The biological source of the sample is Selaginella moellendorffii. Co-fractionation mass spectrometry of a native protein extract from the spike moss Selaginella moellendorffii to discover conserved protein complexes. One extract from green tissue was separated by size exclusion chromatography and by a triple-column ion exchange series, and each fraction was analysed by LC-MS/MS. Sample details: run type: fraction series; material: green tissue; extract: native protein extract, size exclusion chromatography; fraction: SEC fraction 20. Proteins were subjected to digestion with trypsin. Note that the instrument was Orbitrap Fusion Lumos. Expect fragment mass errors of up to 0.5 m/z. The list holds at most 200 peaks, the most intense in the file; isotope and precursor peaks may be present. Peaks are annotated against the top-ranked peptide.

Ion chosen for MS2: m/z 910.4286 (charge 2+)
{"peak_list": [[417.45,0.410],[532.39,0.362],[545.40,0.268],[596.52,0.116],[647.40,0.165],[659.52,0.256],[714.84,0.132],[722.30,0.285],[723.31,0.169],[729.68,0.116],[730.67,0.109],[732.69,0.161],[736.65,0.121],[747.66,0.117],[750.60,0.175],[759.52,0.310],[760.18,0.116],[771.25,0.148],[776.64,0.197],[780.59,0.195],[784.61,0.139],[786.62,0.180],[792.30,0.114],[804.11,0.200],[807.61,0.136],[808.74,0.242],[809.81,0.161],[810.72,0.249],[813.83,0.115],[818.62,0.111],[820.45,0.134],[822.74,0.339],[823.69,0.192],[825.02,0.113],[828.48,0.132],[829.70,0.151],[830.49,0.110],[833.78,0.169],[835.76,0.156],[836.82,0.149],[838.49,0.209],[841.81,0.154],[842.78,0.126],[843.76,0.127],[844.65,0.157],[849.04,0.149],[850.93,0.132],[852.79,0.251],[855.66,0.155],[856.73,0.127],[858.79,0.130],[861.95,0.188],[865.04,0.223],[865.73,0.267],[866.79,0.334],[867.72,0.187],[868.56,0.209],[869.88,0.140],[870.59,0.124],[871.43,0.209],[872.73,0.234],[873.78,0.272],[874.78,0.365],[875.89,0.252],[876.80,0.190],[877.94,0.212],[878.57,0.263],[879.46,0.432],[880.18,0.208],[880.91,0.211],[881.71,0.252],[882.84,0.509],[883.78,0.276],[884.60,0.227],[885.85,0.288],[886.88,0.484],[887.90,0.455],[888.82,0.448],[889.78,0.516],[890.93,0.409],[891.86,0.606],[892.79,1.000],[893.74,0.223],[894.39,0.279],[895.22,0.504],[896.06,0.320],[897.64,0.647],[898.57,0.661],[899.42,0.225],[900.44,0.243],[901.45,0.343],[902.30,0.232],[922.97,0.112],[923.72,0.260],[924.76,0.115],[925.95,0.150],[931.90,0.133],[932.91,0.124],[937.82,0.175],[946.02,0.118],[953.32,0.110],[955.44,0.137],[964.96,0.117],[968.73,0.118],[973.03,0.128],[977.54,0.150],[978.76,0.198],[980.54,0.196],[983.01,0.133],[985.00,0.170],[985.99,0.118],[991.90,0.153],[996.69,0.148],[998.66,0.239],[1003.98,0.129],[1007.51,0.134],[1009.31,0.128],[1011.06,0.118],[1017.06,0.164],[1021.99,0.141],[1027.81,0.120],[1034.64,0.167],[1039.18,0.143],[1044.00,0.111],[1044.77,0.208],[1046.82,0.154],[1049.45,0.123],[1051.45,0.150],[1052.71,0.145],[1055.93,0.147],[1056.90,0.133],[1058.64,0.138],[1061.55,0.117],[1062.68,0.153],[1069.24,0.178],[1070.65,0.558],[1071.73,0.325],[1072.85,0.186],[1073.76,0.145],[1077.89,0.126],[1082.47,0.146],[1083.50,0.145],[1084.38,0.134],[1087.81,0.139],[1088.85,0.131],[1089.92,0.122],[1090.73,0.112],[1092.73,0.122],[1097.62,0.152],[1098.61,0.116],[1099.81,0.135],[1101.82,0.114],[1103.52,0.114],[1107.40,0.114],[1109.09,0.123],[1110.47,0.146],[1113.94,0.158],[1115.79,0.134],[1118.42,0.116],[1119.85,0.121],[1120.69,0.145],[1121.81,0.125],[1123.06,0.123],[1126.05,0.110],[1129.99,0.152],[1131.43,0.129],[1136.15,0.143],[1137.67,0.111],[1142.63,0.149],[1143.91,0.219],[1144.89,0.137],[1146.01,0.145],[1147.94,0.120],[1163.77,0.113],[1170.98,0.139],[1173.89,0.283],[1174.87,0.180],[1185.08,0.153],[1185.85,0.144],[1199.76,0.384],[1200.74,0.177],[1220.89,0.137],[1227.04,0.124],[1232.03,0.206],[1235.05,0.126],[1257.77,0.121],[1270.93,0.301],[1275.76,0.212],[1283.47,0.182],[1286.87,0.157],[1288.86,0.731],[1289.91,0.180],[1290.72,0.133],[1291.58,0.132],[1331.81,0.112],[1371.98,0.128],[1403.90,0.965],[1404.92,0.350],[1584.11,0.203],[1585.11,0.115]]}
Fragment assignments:
y5	545.40
y6	659.52
y7	822.74
y8	923.72
y9	1070.65
y10	1199.76
y11	1270.93
b7	750.60
b8	897.64
b9	998.66
b11	1275.76
b5-H2O	532.39
prec-H2O++	901.45
y7 M+1	823.69
y8 M+1	924.76
y9 M+1	1071.73
y10 M+1	1200.74
Leading candidate: YGLDTAEFTYNPVDSK 90%
Modified residues: none | Calculated monoisotopic mass: 1818.8312 Da | Intensity explained: 13% | Cleavages seen: 7 of 15 | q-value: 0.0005